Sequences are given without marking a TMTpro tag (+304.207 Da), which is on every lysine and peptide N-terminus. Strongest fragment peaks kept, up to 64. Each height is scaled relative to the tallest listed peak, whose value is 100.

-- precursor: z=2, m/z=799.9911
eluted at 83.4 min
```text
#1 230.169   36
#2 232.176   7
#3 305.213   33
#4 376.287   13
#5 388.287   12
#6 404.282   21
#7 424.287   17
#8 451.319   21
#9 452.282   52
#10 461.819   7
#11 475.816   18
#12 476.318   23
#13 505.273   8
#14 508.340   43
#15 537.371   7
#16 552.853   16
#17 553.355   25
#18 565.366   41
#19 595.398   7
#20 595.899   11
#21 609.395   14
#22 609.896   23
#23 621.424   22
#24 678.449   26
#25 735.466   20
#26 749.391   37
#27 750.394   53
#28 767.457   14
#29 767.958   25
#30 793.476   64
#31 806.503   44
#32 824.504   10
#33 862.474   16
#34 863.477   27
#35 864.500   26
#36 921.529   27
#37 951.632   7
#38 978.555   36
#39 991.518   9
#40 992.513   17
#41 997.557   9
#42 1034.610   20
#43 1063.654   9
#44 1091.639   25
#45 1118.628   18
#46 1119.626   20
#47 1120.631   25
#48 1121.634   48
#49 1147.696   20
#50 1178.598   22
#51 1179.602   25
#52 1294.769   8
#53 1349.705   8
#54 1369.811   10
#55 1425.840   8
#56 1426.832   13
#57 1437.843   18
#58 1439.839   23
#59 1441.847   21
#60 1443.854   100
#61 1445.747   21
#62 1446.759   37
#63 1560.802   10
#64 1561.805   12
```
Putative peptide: FLLDANLGK
Reliability: 99%
Modified residues: only the fixed ones | Theoretical neutral mass: 1597.9689 Da | Error: -0.8 ppm | Bonds covered: 8 of 8 | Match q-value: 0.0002 | Neutral mass: 1597.968 Da | Residues the ladder does not order: none
Matched peaks:
793.476 → b4
452.282 → b1
806.503 → y5
508.340 → y2
565.366 → b2
978.555 → b6
305.213 → intact tag
921.529 → y6
678.449 → b3
1091.639 → b7
621.424 → y3
451.319 → y1
1034.610 → y7
1147.696 → y8
735.466 → y4
424.287 → a1
537.371 → a2
Probably co-isolated: VKNPGLWELPFGTTAR/3 at m/z 798.80, with y5 505.273, y7 749.391, y8 862.474, y9 991.518

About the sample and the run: Enzyme used for proteolysis: trypsin. The peptides were measured on Orbitrap Fusion Lumos.